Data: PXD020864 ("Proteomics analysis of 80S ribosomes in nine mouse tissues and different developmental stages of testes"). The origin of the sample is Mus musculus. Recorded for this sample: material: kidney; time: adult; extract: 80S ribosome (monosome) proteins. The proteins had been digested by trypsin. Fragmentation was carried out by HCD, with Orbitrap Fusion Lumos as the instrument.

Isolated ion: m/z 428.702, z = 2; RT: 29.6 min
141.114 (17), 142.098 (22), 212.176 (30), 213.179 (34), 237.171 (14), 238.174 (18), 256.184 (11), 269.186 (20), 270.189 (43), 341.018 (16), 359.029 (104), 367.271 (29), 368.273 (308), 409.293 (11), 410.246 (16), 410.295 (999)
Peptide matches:
  [+42.0106]-MEPGQPR, 0.60
Neutral mass: 855.389 Da
Annotation: -